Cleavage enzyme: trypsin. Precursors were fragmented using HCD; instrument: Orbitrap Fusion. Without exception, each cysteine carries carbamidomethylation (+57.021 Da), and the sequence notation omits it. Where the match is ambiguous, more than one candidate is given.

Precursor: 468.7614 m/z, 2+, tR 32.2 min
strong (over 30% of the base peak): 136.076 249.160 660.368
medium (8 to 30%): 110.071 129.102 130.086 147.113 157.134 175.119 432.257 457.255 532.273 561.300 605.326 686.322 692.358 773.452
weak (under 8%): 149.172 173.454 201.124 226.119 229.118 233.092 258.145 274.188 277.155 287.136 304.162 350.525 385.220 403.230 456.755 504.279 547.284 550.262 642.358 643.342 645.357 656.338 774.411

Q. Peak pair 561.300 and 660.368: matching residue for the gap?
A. The gap comes to 99.068. The residue that fits is valine (V), residue mass 99.068.

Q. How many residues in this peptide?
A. Its length is 7 residues.

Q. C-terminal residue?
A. The residue is lysine (K).

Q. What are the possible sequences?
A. YIVEREK
Match confidence: confident

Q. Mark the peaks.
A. {"129.102": "y1-H2O", "130.086": "y1-NH3", "136.076": "imm(Y)", "147.113": "y1", "201.124": "internal VE-CO", "229.118": "internal VE", "249.160": "a2", "258.145": "y2-H2O", "277.155": "b2", "385.220": "internal VER", "432.257": "y3", "561.300": "y4", "642.358": "y5-H2O", "643.342": "y5-NH3", "660.368": "y5", "773.452": "y6"}
Probable co-eluting peptide: GSVSTTVER [z=2] - y1 175.119, y2 304.162, y3 403.230, y4 504.279, y5 605.326, y6 692.358